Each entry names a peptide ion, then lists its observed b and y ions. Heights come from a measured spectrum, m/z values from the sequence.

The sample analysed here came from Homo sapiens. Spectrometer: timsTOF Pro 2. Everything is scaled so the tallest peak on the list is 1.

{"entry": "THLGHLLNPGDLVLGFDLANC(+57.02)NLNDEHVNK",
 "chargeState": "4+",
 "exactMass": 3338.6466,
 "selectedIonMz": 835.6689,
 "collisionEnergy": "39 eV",
 "msms": {"239.114": [0.29, "b(2)"],"261.156": [0.26, "y(2)"],"330.185": [0.40, "b(6)^2"],"352.198": [0.45, "b(3)"],"360.224": [0.37, "y(3)"],"443.748": [0.31, "b(8)^2"],"492.275": [0.43, "b(9)^2"],"497.283": [0.32, "y(4)"],"520.785": [0.49, "b(10)^2"],"546.278": [0.17, "b(5)"],"578.299": [0.32, "b(11)^2"],"621.780": [0.17, "y(10)^2"],"626.326": [0.24, "y(5)"],"634.841": [0.41, "b(12)^2"],"659.362": [0.14, "b(6)"],"678.802": [0.39, "y(11)^2"],"684.375": [0.51, "b(13)^2"],"714.320": [0.42, "y(12)^2"],"740.917": [1.00, "b(14)^2"],"741.353": [0.18, "y(6)"],"769.428": [0.21, "b(15)^2"],"770.862": [0.34, "y(13)^2"],"772.446": [0.32, "b(7)"],"828.376": [0.37, "y(14)^2"],"842.962": [0.19, "b(16)^2"],"855.396": [0.03, "y(7)"],"886.489": [0.21, "b(8)"],"900.476": [0.28, "b(17)^2"],"901.910": [0.28, "y(15)^2"],"930.421": [0.56, "y(16)^2"],"957.018": [0.22, "b(18)^2"],"968.480": [0.21, "y(8)"],"986.963": [0.33, "y(17)^2"],"1036.497": [0.28, "y(18)^2"],"1082.522": [0.20, "y(9)"],"1093.039": [0.33, "y(19)^2"],"1150.552": [0.19, "y(20)^2"],"1155.591": [0.24, "b(11)"],"1227.589": [0.11, "y(22)^2"],"1242.553": [0.27, "y(10)"],"1284.611": [0.33, "y(23)^2"],"1356.596": [0.11, "y(11)"],"1367.743": [0.07, "b(13)"],"1427.633": [0.15, "y(12)"]}}

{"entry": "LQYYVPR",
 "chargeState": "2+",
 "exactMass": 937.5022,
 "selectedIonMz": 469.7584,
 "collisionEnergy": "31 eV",
 "msms": {"272.172": [0.20, "y(2)"],"371.240": [0.43, "y(3)"],"405.213": [0.46, "b(3)"],"534.303": [0.36, "y(4)"],"697.367": [1.00, "y(5)"],"825.425": [0.21, "y(6)"]}}

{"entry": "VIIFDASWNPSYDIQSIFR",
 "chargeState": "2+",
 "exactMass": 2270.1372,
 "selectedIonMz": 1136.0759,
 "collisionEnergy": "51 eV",
 "msms": {"322.187": [0.60, "y(2)"],"326.244": [0.88, "b(3)"],"435.271": [0.69, "y(3)"],"473.312": [0.74, "b(4)"],"522.303": [0.90, "y(4)"],"588.339": [0.90, "b(5)"],"650.362": [1.00, "y(5)"],"659.376": [0.21, "b(6)"],"746.408": [0.69, "b(7)"],"763.446": [0.64, "y(6)"],"878.473": [0.64, "y(7)"],"932.488": [0.55, "b(8)"],"1041.536": [0.84, "y(8)"],"1046.531": [0.65, "b(9)"],"1128.568": [0.45, "y(9)"],"1225.621": [0.67, "y(10)"],"1230.615": [0.38, "b(11)"],"1339.664": [0.65, "y(11)"],"1525.743": [0.27, "y(12)"],"1683.812": [0.11, "y(14)"]}}

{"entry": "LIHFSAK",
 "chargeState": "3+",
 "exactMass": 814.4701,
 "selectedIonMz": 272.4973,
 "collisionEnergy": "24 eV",
 "msms": {"295.158": [0.96, "y(5)^2"],"305.182": [1.00, "y(3)"],"351.700": [0.67, "y(6)^2"],"452.250": [0.53, "y(4)"],"589.309": [0.40, "y(5)"]}}

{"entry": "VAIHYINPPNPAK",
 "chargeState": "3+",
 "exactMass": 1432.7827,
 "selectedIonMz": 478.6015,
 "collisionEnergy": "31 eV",
 "msms": {"218.150": [0.70, "y(2)"],"315.203": [0.59, "y(3)"],"421.256": [0.72, "b(4)"],"429.246": [0.54, "y(4)"],"526.298": [1.00, "y(5)"],"575.804": [0.53, "y(10)^2"],"584.319": [0.31, "b(5)"],"623.351": [0.99, "y(6)"],"697.403": [0.42, "b(6)"],"737.394": [0.46, "y(7)"],"811.446": [0.46, "b(7)"],"850.478": [0.25, "y(8)"],"1013.541": [0.40, "y(9)"],"1119.595": [0.40, "b(10)"],"1150.600": [0.54, "y(10)"]}}

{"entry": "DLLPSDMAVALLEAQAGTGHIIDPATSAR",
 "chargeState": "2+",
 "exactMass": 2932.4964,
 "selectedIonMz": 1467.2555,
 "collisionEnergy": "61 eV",
 "msms": {"434.236": [0.23, "y(4)"],"526.287": [0.41, "b(5)"],"602.326": [1.00, "y(6)"],"717.353": [0.48, "y(7)"],"772.355": [0.39, "b(7)"],"830.437": [0.30, "y(8)"],"843.392": [0.33, "b(8)"],"942.460": [0.23, "b(9)"],"943.521": [0.36, "y(9)"],"1013.497": [0.19, "b(10)"],"1080.580": [0.30, "y(10)"],"1126.581": [0.45, "b(11)"],"1137.601": [0.35, "y(11)"],"1238.649": [0.34, "y(12)"],"1239.665": [0.29, "b(12)"],"1295.670": [0.21, "y(13)"],"1366.707": [0.26, "y(14)"],"1368.708": [0.23, "b(13)"],"1494.766": [0.18, "y(15)"],"1567.804": [0.42, "b(15)"],"1694.846": [0.30, "y(17)"],"1695.862": [0.52, "b(17)"]}}

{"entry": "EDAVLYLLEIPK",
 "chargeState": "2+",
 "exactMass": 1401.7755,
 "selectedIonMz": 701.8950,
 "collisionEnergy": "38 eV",
 "msms": {"316.114": [0.98, "b(3)"],"357.250": [0.41, "y(3)"],"415.182": [0.50, "b(4)"],"486.292": [0.70, "y(4)"],"599.376": [0.82, "y(5)"],"691.330": [0.50, "b(6)"],"712.460": [0.74, "y(6)"],"804.414": [0.52, "b(7)"],"875.524": [1.00, "y(7)"],"988.608": [0.86, "y(8)"],"1046.540": [0.47, "b(9)"],"1087.676": [0.52, "y(9)"],"1158.713": [0.73, "y(10)"],"1273.740": [0.30, "y(11)"]}}

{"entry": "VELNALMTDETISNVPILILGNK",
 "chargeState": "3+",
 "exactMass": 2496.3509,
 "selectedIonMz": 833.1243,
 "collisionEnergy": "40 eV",
 "msms": {"318.177": [0.20, "y(3)"],"431.261": [0.10, "y(4)"],"434.287": [0.15, "y(8)^2"],"456.245": [0.10, "b(4)"],"483.821": [0.11, "y(9)^2"],"527.282": [0.15, "b(5)"],"544.345": [0.12, "y(5)"],"640.366": [0.16, "b(6)"],"657.429": [0.25, "y(6)"],"691.424": [0.09, "y(13)^2"],"770.513": [0.08, "y(7)"],"771.407": [0.06, "b(7)"],"813.459": [0.14, "y(15)^2"],"863.983": [0.07, "y(16)^2"],"867.566": [1.00, "y(8)"],"872.455": [0.09, "b(8)"],"929.503": [0.17, "y(17)^2"],"966.635": [0.09, "y(9)"],"987.482": [0.06, "b(9)"],"1078.585": [0.09, "y(20)^2"],"1080.678": [0.15, "y(10)"],"1116.524": [0.03, "b(10)"],"1167.710": [0.09, "y(11)"],"1217.572": [0.07, "b(11)"],"1280.794": [0.05, "y(12)"],"1330.656": [0.05, "b(12)"],"1381.841": [0.05, "y(13)"]}}

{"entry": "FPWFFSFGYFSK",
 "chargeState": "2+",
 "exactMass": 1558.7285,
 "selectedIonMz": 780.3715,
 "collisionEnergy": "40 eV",
 "msms": {"234.145": [0.70, "y(2)"],"245.128": [0.56, "b(2)"],"381.213": [0.42, "y(3)"],"431.208": [0.76, "b(3)"],"544.277": [0.64, "y(4)"],"578.276": [0.72, "b(4)"],"601.298": [0.77, "y(5)"],"725.345": [0.49, "b(5)"],"748.366": [0.29, "y(6)"],"812.377": [0.56, "b(6)"],"835.398": [1.00, "y(7)"],"982.467": [0.60, "y(8)"],"1016.466": [0.47, "b(8)"],"1129.535": [0.68, "y(9)"],"1179.530": [0.45, "b(9)"],"1315.615": [0.21, "y(10)"],"1413.630": [0.25, "b(11)"]}}

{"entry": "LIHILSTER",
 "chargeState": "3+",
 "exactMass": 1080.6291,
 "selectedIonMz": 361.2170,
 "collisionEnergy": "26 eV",
 "msms": {"304.162": [0.94, "y(2)"],"364.234": [1.00, "b(3)"],"405.209": [0.81, "y(3)"],"428.238": [0.78, "y(7)^2"],"492.241": [0.71, "y(4)"],"590.402": [0.41, "b(5)"],"605.325": [0.68, "y(5)"],"718.409": [0.78, "y(6)"]}}

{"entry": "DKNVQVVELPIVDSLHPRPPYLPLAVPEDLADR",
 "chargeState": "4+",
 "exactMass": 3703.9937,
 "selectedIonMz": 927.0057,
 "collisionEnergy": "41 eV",
 "msms": {"456.743": [0.73, "b(8)^2"],"457.241": [0.79, "b(4)"],"457.733": [0.07, "y(8)^2"],"589.294": [0.51, "y(5)"],"684.367": [0.40, "b(6)"],"783.436": [0.49, "b(7)"],"815.389": [0.62, "y(7)"],"825.459": [0.41, "b(15)^2"],"893.989": [0.57, "b(16)^2"],"912.479": [0.38, "b(8)"],"914.458": [0.50, "y(8)"],"960.023": [1.00, "y(17)^2"],"985.495": [0.50, "y(9)"],"1028.552": [0.60, "y(18)^2"],"1085.094": [0.13, "y(19)^2"],"1128.610": [0.51, "y(20)^2"],"1195.632": [0.38, "y(11)"],"1255.692": [0.24, "b(22)^2"],"1308.716": [0.26, "y(12)"],"1340.726": [0.51, "y(24)^2"]}}